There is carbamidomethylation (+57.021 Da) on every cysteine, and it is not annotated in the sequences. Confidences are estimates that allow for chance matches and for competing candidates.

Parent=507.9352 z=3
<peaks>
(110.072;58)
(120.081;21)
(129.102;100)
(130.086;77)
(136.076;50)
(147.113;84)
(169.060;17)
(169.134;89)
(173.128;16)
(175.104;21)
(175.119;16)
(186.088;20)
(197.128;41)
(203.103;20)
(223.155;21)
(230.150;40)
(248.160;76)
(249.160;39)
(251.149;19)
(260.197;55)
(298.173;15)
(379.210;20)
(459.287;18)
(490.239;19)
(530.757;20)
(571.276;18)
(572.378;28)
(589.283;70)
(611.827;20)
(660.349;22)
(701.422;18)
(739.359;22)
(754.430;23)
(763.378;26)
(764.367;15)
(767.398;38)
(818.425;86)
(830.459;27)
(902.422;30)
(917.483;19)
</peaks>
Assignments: 129.102 y1-H2O, 147.113 y1, 130.086 y1-NH3, 110.072 imm. H, 260.197 y2, 660.349 y13++, 203.103 b2, 611.827 y12++
Candidate: TTPPASVHSATPDIK
Reliability: fairly high, 90%
Modifications: none
Precursor mass error: +0.2 ppm

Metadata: The proteins underwent trypsin digestion. The peptide ions were fragmented by HCD.